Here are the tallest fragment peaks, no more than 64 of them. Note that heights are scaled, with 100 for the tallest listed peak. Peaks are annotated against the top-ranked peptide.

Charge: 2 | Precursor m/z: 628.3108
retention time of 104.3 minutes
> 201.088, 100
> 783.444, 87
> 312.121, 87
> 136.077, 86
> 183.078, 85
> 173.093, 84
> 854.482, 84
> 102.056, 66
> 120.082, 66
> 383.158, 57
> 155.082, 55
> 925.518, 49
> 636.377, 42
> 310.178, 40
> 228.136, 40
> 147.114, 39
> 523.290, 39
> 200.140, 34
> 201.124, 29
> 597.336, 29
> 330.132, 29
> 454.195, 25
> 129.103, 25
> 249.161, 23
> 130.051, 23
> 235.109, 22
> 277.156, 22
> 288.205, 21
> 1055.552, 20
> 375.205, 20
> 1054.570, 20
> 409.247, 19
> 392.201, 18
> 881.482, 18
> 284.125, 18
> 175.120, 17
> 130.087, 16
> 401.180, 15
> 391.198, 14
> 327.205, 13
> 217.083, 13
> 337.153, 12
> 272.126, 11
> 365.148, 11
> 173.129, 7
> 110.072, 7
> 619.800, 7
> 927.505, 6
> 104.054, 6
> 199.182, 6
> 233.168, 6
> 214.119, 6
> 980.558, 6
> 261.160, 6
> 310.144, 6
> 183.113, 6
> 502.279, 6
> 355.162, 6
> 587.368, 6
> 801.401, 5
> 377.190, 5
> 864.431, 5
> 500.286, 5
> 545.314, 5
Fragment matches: 147.114 = y(1), 310.178 = y(2), 409.247 = y(3), 523.290 = y(4), 636.377 = y(5), 783.444 = y(6), 854.482 = y(7), 925.518 = y(8), 1054.570 = y(9), 201.088 = b(2), 330.132 = b(3), 129.103 = y(1)-H2O, 130.087 = y(1)-NH3, 183.078 = b(2)-H2O, 312.121 = b(3)-H2O, 383.158 = b(4)-H2O, 454.195 = b(5)-H2O, 102.056 = a(1), 173.093 = a(2), 200.140 = internal-LN-CO, 214.119 = internal-NV, 228.136 = internal-LN, 233.168 = internal-FL-CO, 261.160 = internal-FL, 272.126 = internal-AEA, 327.205 = internal-LNV, 375.205 = internal-FLN, 120.082 = immonium F, 136.077 = immonium Y
Best match: EAEAAFLNVYK isolated at M+1 - 90%
Formula: C58H87N13O18 | Monoisotopic mass: 1253.6292 Da | Protein match: Homeobox protein cut-like 1 (CUX1, P39880) | Residues: 73-83

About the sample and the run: Origin (species): Homo sapiens. Conditions of this sample: material: cell line. Protein digestion was performed with trypsin. Acquired with HCD fragmentation.